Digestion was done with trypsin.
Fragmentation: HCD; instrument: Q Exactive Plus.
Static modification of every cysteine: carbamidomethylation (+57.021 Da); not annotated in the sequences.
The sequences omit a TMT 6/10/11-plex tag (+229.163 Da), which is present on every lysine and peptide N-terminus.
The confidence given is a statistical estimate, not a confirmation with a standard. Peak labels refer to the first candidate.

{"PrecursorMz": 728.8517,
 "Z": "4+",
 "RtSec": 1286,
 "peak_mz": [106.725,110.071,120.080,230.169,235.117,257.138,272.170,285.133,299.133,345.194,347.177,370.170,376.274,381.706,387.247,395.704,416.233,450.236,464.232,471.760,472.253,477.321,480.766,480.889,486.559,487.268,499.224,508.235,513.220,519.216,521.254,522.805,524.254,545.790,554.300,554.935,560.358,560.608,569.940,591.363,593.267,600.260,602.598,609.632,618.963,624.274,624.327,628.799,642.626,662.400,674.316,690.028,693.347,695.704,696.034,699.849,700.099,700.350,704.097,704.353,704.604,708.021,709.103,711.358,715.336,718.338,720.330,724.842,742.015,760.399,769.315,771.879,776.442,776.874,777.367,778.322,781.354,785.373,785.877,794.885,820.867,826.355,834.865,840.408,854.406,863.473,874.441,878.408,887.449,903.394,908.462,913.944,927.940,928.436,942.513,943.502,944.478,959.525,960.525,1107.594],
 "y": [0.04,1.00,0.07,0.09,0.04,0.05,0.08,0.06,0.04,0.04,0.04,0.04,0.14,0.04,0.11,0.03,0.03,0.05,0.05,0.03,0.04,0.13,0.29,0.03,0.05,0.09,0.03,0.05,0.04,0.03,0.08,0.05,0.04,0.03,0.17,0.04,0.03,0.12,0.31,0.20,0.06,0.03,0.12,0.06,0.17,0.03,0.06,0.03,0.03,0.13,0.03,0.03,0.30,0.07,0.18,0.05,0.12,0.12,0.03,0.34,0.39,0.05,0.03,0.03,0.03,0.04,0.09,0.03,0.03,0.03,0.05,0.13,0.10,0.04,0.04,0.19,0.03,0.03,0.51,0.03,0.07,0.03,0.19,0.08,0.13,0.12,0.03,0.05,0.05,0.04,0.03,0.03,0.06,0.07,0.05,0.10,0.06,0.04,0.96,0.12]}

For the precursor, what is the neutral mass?
Neutral mass = 4 × (m/z − 1.00728) = 2911.378 Da.

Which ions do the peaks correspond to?
y(1) (376.274) | y(2) (477.321) | y(3) (591.363) | y(4) (662.400) | y(5) (776.442) | y(6) (863.473) | y(7) (960.525) | y(7)(2+) (480.766) | y(8) (1107.594) | y(8)(2+) (554.300) | y(14)(2+) (887.449) | y(15)(2+) (944.478) | y(17)(3+) (708.021) | b(1) (345.194) | b(2) (416.233) | b(3) (487.268) | b(4) (624.327) | b(7)(2+) (513.220) | b(12)(2+) (778.322) | b(12)(3+) (519.216) | b(13)(2+) (834.865) | b(14)(2+) (903.394) | b(14)(3+) (602.598) | y(7)-18 (942.513) | y(7)-17 (943.502) | y(7)-18(2+) (471.760) | y(7)-17(2+) (472.253) | y(8)-17(2+) (545.790) | b(5)-98 (693.347) | b(5)-98(2+) (347.177) | b(6)-98(2+) (395.704) | b(7)-98(2+) (464.232) | b(8)-98(2+) (521.254) | b(10)-98(2+) (628.799) | b(12)-18(2+) (769.315) | b(13)-98(2+) (785.877) | b(13)-17(2+) (826.355) | b(14)-98(2+) (854.406) | b(15)-98(2+) (927.940) | p-98(4+) (704.353) | int. PH (235.117) | int. HF-28 (257.138) | int. HF (285.133) | int. PSN (299.133) | int. PSNA (370.170) | imm H (110.071) | imm F (120.080) | cleaved tag (230.169) | p-98(4+) isotope (704.604) | b(15)-98(2+) isotope (928.436)

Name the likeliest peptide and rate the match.
- DAAHS(+79.97)PHNSQSNIHFPSNANTK: near certain